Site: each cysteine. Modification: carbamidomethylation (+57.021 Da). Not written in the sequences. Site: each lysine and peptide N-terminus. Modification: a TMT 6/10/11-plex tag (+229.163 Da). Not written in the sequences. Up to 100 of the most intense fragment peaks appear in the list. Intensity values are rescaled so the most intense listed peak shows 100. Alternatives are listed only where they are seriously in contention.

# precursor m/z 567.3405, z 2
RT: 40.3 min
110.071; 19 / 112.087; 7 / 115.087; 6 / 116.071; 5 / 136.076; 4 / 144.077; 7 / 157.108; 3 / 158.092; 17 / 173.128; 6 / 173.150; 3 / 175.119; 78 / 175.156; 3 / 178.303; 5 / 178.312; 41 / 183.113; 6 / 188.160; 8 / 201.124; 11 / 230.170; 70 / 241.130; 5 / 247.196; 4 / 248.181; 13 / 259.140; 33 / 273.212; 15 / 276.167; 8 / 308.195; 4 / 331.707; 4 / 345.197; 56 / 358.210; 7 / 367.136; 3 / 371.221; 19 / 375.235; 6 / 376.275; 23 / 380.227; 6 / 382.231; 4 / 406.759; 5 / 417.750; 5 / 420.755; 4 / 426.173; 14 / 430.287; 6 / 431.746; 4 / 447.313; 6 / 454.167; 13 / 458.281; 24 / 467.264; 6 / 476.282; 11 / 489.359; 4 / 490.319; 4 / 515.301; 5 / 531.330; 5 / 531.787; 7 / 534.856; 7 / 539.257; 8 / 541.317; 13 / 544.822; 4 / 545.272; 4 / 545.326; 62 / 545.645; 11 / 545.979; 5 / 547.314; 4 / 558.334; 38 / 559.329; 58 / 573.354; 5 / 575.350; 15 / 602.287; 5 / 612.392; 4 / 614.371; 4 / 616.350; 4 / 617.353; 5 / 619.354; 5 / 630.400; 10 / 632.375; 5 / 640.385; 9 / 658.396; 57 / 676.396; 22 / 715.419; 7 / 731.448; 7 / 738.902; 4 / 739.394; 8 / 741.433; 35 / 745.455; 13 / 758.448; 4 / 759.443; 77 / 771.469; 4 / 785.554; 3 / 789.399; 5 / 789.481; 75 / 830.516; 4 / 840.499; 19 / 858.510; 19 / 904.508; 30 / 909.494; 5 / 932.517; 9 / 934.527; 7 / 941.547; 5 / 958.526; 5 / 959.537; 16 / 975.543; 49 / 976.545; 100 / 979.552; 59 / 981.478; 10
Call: DLTVTVTR (99%)
Mass error: +0.9 ppm; Intensity explained: 52%; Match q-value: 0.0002; Order taken from the database: none
Peak annotations:
175.119 → y1
276.167 → y2
375.235 → y3
476.282 → y4
575.350 → y5
676.396 → y6
789.481 → y7
345.197 → b1
458.281 → b2
559.329 → b3
658.396 → b4
759.443 → b5
858.510 → b6
157.108 → y1-H2O
158.092 → y1-NH3
259.140 → y2-NH3
358.210 → y3-NH3
771.469 → y7-H2O
541.317 → b3-H2O
640.385 → b4-H2O
741.433 → b5-H2O
840.499 → b6-H2O
941.547 → b7-H2O
430.287 → a2
531.330 → a3
630.400 → a4
731.448 → a5
830.516 → a6
558.334 → parent-H2O++
173.128 → internal TV-CO
183.113 → internal TV-H2O
201.124 → internal TV
112.087 → Imm-R-NH3
230.170 → whole tag

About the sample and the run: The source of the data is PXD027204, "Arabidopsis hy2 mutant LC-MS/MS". Material from Arabidopsis thaliana was analysed. Conditions of this sample: strain: Col-4; material: seedlings; genotype: wild type; medium: half-strength Murashige and Skoog, 1% sucrose, agar; fraction: 5. Proteins were proteolysed with trypsin. The instrument was Orbitrap Fusion Lumos, and the fragmentation method was HCD.